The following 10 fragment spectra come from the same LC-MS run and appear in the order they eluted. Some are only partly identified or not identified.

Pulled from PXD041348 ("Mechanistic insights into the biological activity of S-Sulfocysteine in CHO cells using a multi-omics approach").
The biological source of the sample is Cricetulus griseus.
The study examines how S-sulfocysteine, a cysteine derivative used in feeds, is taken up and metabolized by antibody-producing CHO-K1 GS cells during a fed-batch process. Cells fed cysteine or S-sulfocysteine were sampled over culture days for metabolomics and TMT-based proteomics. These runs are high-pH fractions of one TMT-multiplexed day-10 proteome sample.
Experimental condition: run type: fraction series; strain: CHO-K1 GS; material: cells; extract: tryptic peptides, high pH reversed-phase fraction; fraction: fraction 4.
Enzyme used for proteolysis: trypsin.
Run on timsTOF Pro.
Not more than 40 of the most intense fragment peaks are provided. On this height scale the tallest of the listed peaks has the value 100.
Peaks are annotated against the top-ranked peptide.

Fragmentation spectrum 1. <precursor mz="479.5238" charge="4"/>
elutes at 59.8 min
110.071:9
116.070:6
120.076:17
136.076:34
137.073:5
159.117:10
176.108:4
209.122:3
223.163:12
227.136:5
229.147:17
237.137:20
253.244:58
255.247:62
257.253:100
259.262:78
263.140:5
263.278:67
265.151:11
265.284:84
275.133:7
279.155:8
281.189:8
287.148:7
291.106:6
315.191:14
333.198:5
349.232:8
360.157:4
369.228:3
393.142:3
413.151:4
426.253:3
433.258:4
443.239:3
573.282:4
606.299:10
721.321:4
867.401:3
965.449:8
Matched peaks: 443.239 is y4; 606.299 is y5 +Y; 721.321 is y6 +D; 965.449 is y8 +PF; 136.076 is imm(Y)
Peptide matches:
1. (tmtpro)-K(tmtpro)GRPFDYNGPR (prob. 0.90)
Modifications: a TMTpro tag on the N-terminus and a TMTpro tag on K1
Bond coverage: 4 of 10
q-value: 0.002

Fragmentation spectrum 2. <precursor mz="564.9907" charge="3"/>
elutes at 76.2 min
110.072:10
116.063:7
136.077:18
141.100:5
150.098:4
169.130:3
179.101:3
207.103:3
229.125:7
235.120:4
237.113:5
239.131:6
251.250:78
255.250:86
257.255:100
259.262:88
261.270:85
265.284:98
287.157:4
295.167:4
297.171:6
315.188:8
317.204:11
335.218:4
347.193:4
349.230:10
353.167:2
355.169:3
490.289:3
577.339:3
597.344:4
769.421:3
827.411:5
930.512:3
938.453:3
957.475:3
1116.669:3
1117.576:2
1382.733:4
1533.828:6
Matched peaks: 490.289 is y4; 827.411 is y7 +SYS; 1116.669 is b4; 938.453 is y8-H2O; 136.077 is imm(Y)
Peptide matches:
1. (tmtpro)-K(tmtpro)ESYSALMR (prob. 0.90)
Modifications: a TMTpro tag on the N-terminus and a TMTpro tag on K1
Bond coverage: 3 of 8
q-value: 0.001

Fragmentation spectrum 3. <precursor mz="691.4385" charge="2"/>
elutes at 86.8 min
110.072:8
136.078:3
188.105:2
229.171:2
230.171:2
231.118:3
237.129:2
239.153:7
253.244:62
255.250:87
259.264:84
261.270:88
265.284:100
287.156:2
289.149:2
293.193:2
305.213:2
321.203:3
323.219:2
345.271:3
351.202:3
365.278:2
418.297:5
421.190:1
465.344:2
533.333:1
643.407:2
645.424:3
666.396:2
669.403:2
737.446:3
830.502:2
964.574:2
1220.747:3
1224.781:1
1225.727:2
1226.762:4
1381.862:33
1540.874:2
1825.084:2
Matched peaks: 737.446 is y4; 964.574 is y6 +NL; 418.297 is b1 +(tmtpro)-L; 645.424 is b3 +NL; 830.502 is b5 +AN; 1381.862 is prec; 305.213 is cleaved tag
Peptide matches:
1. (tmtpro)-LNLANTK(tmtpro) (prob. 0.90)
Modifications: a TMTpro tag on the N-terminus and a TMTpro tag on K7
Bond coverage: 3 of 6
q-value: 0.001

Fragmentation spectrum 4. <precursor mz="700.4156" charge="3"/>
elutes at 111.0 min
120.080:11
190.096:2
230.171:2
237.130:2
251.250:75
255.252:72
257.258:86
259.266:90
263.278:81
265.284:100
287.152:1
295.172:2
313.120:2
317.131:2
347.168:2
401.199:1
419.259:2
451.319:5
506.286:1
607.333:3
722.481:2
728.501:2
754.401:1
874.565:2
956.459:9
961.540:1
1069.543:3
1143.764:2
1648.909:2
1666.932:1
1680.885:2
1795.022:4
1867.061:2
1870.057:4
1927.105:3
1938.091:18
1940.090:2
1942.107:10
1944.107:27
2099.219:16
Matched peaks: 451.319 is y1 +K(tmtpro); 1143.764 is y4 +IFK(tmtpro); 419.259 is b1 +(tmtpro)-N; 506.286 is b2 +S; 607.333 is b3 +T; 754.401 is b4 +F; 956.459 is b6 +SD; 1069.543 is b7 +I; 1648.909 is b9 +FK(tmtpro); 2099.219 is prec; 120.080 is imm(F)
Peptide matches:
1. (tmtpro)-NSTFSDIFK(tmtpro)K(tmtpro) (prob. 0.90)
Modifications: a TMTpro tag on the N-terminus, a TMTpro tag on K9 and a TMTpro tag on K10
Bond coverage: 7 of 9
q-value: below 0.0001

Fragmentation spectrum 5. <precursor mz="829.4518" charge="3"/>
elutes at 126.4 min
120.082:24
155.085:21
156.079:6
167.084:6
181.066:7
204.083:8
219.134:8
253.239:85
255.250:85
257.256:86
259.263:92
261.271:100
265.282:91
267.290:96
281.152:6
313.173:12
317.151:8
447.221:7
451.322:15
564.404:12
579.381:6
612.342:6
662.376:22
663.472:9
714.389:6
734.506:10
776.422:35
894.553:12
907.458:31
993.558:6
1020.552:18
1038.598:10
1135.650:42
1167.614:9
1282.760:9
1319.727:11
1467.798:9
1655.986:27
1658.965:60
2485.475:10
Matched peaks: 451.322 is y1 +K(tmtpro); 564.404 is y2 +L; 663.472 is y3 +V; 734.506 is y4 +A; 894.553 is y5 +C(cam); 1038.598 is y7 +GS; 1135.650 is y8 +P; 1319.727 is y10 +PS; 662.376 is b4; 776.422 is b5 +N; 907.458 is b6 +M; 1020.552 is b7 +I; 1167.614 is b8 +F; 120.082 is imm(F)
Peptide matches:
1. (tmtpro)-AASQNMIFPSPGSC(cam)AVLK(tmtpro) (prob. 0.99)
Modifications: a TMTpro tag on the N-terminus, carbamidomethylation on C14 and a TMTpro tag on K18
Bond coverage: 12 of 17
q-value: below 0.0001

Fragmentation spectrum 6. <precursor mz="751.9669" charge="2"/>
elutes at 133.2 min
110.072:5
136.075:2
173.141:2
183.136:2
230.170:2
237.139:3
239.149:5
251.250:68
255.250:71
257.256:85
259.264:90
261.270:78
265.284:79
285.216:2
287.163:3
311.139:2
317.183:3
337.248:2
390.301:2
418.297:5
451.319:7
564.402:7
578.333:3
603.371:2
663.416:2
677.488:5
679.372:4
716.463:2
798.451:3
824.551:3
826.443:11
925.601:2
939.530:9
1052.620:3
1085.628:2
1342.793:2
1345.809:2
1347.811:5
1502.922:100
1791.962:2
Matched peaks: 451.319 is y1 +K(tmtpro); 564.402 is y2 +L; 677.488 is y3 +I; 824.551 is y4 +F; 925.601 is y5 +T; 1085.628 is y6 +C(cam); 418.297 is b1 +(tmtpro)-L; 578.333 is b2 +C(cam); 679.372 is b3 +T; 826.443 is b4 +F; 939.530 is b5 +I; 1052.620 is b6 +L; 390.301 is a1; 798.451 is a4; 1502.922 is prec
Peptide matches:
1. (tmtpro)-LC(cam)TFILK(tmtpro) (prob. 0.90)
Modifications: a TMTpro tag on the N-terminus, carbamidomethylation on C2 and a TMTpro tag on K7
Bond coverage: 6 of 6
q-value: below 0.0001

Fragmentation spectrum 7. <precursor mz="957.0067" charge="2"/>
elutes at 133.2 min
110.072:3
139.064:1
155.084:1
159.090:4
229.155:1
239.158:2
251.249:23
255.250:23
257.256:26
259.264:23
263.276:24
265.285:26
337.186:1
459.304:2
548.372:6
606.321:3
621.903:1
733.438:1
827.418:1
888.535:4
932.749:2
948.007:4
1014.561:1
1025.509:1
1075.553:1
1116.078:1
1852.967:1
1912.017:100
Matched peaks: 548.372 is y2 +PK(tmtpro); 888.535 is y5 +PGW; 606.321 is b2 +(tmtpro)-WD; 1025.509 is b6; 948.007 is prec-H2O++; 159.090 is imm(W)
Peptide matches:
1. (tmtpro)-WDNGTFPGWPK(tmtpro) (prob. 0.90)
Modifications: a TMTpro tag on the N-terminus and a TMTpro tag on K11
Bond coverage: 3 of 10
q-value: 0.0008

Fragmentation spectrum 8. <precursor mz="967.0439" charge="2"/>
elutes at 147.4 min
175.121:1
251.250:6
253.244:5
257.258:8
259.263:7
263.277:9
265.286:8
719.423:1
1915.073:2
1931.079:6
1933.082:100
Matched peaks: 175.121 is y1 +R; 719.423 is b4; 1933.082 is prec
Peptide matches:
1. (tmtpro)-SVLDAAQIVGLNC(cam)LR (prob. 0.60)

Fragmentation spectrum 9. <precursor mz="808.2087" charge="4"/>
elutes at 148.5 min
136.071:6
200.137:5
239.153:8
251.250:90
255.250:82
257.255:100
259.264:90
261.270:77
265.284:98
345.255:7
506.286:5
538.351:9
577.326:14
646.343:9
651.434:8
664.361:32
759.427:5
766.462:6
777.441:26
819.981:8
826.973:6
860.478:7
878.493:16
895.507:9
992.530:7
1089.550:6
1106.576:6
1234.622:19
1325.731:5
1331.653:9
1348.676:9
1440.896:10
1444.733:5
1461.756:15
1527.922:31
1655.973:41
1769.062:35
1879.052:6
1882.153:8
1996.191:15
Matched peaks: 538.351 is y2 +SK(tmtpro); 651.434 is y3 +L; 766.462 is y4 +D; 895.507 is y5 +E; 1440.896 is y7 +LK(tmtpro); 1527.922 is y8 +S; 1655.973 is y9 +Q; 1769.062 is y10 +I; 1882.153 is y11 +L; 1996.191 is y12 +N; 506.286 is b2 +(tmtpro)-SN; 577.326 is b3 +A; 664.361 is b4 +S; 777.441 is b5 +L; 878.493 is b6 +T; 992.530 is b7 +N; 1106.576 is b8 +N; 1234.622 is b9 +Q; 1348.676 is b10 +N; 1461.756 is b11 +L; 819.981 is y9-NH3++; 646.343 is b4-H2O; 759.427 is b5-H2O; 860.478 is b6-H2O; 1089.550 is b8-NH3; 1331.653 is b10-NH3; 1444.733 is b11-NH3
Peptide matches:
1. (tmtpro)-SNASLTNNQNLIQSLK(tmtpro)EDLSK(tmtpro) (prob. 0.99)
Modifications: a TMTpro tag on the N-terminus, a TMTpro tag on K16 and a TMTpro tag on K21
Bond coverage: 17 of 20
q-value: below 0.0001

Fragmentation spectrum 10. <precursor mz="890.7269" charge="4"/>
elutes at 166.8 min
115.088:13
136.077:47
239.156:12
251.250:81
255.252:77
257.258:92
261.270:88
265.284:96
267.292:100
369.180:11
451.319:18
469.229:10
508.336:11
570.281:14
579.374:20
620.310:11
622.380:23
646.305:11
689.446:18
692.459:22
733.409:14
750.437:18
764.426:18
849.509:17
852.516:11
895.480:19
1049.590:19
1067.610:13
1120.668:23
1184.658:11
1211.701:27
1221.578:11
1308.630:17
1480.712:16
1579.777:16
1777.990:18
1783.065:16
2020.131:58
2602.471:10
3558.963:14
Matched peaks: 451.319 is y1 +K(tmtpro); 579.374 is y2 +Q; 692.459 is y3 +L; 1120.668 is y7; 764.426 is b5; 733.409 is y10-NH3++; 1221.578 is b9-H2O; 1308.630 is b10-H2O; 1480.712 is b12-H2O; 1579.777 is b13-H2O
Peptide matches:
1. (tmtpro)-GMLTGMNETSATVIAAPQNFTPSMILQK(tmtpro) (prob. 0.60)